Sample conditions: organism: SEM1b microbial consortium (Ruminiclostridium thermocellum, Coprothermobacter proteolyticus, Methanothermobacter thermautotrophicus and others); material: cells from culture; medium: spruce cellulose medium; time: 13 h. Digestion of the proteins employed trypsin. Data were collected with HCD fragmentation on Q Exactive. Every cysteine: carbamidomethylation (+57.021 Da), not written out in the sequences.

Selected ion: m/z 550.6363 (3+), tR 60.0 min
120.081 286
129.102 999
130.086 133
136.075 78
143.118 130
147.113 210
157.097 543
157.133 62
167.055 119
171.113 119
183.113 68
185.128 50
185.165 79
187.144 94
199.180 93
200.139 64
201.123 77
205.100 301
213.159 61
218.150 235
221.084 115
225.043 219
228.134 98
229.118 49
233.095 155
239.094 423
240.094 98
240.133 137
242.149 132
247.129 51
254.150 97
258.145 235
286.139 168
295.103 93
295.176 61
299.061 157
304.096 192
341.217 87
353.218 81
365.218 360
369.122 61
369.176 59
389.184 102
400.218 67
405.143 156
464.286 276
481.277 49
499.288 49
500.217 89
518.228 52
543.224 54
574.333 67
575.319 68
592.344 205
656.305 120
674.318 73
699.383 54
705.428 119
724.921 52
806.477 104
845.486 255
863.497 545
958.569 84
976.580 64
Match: GVTMGDLIGTLQVFAK
Confidence: very high
Modifications: none
Elemental formula: C74H124N18O22S
Monoisotopic mass: 1648.8858 Da
Share of listed intensity explained: 74%
Bonds covered: 12 of 15
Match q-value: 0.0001
Protein: Phenylalanine--tRNA ligase alpha subunit (pheS, L7VMV5)
Protein positions: 219-234
Observed mass: 1648.887 Da
Annotated peaks:
ion	m/z
y1 +K	147.113
y2 +A	218.150
y3 +F	365.218
y3²⁺	183.113
y4 +V	464.286
y5 +Q	592.344
y6 +L	705.428
y6²⁺	353.218
y7 +T	806.477
y8 +G	863.497
y9 +I	976.580
b2 +GV	157.097
b3 +T	258.145
b4 +M	389.184
b7 +GDL	674.318
y1-NH3	130.086
y2-H2O	200.139
y2-NH3	201.123
y5-NH3	575.319
y8-H2O	845.486
y9-H2O	958.569
b3-H2O	240.133
b6-H2O	543.224
b7-H2O	656.305
a2	129.102
IG-CO internal	143.118
IG internal	171.113
TM-CO internal	205.100
QV internal	228.134
DL internal	229.118
TM internal	233.095
LQ internal	242.149
GDL internal	286.139
MGD internal	304.096
LQV internal	341.217
GTLQ internal	400.218
TMGD internal	405.143
imm. F	120.081